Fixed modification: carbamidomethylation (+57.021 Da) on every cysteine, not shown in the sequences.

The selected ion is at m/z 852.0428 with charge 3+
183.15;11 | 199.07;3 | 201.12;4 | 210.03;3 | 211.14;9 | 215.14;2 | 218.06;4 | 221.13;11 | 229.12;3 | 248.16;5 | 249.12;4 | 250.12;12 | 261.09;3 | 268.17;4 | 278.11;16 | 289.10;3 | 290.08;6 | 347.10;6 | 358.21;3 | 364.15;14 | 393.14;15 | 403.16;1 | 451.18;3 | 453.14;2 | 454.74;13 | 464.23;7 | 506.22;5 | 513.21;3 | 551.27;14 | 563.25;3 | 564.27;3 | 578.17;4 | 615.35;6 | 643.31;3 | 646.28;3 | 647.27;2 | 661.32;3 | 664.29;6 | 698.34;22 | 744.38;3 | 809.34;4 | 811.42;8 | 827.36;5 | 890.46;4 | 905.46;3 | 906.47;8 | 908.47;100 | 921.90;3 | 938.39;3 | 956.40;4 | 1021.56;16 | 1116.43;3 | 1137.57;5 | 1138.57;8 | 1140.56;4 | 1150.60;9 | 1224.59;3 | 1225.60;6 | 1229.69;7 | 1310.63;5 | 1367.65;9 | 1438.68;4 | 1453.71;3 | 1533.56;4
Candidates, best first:
  NYDLGTYECAGCELPLFSSETK - 0.99
Modifications: only the fixed ones
Bond coverage: 18 of 21
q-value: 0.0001
Protein match: peptide-methionine (R)-S-oxide reductase (sll1680, P72779)
Position in protein: 86-107
Organism: Synechocystis sp.
Residues the ladder does not order: N1-Y2, S19-E20, T21-K22
Annotated peaks:
908.47  y8+
698.34  y6+
1021.56  y9+
278.11  b2+
393.14  b3+
551.27  y5+
454.74  y8++
250.12  a2+
183.15  internal-LP-CO
1367.65  y12+
211.14  internal-LP
1150.60  y10+
811.42  y7+
464.23  y4+
290.08  internal-EC
347.10  internal-GCE
664.29  b6+
506.22  b4+
248.16  y2+
1310.63  y11+
827.36  b7+
890.46  y8-H2O+
1533.56  b13+
1438.68  y13+
218.06  internal-GC
201.12  internal-DL-CO
809.34  b7-H2O+
956.40  b8+
661.32  internal-PLFSSE
938.39  b8-H2O+
1116.43  b9+
646.28  b6-H2O+
358.21  internal-PLF
261.09  b2-NH3+
451.18  internal-GTYE
563.25  b5+
289.10  internal-CAG
229.12  internal-DL
453.14  internal-YEC
647.27  b6-NH3+
403.16  internal-CEL

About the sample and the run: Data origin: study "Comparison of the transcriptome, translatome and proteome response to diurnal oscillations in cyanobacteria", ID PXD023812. Source species: Synechocystis sp. PCC 6803 substr. GT-I. Sample details: strain: PCC 6803 substrain GT-I; material: cells; medium: BG-11; setting: turbidostat photobioreactor, artificial day-night light regime, 7% CO2. The digest was prepared with trypsin. Acquired on Q Exactive HF with HCD.